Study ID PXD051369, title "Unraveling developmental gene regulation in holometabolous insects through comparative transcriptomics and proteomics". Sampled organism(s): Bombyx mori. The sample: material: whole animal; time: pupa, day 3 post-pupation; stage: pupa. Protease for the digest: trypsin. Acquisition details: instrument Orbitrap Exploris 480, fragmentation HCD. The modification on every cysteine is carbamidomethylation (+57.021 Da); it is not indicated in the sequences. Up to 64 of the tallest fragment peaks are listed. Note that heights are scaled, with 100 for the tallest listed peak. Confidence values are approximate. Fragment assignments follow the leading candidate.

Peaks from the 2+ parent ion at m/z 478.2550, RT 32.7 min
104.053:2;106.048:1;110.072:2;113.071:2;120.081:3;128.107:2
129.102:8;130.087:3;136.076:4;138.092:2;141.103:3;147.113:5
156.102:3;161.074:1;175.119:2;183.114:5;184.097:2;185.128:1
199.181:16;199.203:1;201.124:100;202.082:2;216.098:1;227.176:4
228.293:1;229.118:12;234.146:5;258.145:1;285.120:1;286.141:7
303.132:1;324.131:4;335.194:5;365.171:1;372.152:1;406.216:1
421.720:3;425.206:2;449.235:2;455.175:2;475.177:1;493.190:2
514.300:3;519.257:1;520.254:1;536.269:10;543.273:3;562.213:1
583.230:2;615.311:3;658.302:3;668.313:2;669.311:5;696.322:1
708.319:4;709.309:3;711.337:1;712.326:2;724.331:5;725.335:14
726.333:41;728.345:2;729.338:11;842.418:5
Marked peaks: {"a2": 199.18, "y6": 729.34, "y1-18": 129.10, "y7": 842.42, "y1": 147.11, "b2": 227.18, "y1-17": 130.09, "y4": 543.27, "y7(2+)": 421.72, "y5": 658.30, "imm(M)": 104.05, "imm(H)": 110.07, "y3": 406.22, "y2-17": 258.15, "y6-18": 711.34, "y6(2+)": 365.17}
Call: LLADHMQK [high]
Chemical formula: C41H70N12O12S | Mass error: -0.3 ppm | Share of listed intensity explained: 20% | Bond coverage: 6 of 7 | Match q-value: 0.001 | Measured neutral mass: 954.495 Da | Order taken from the database: M6-Q7
Further peaks fit a co-eluting peptide: DLGMSNTSK/2 at m/z 476.72, with b2 229.12, y2 234.15, b3 286.14, y3 335.19, y4 449.24, y5 536.27, y7 724.33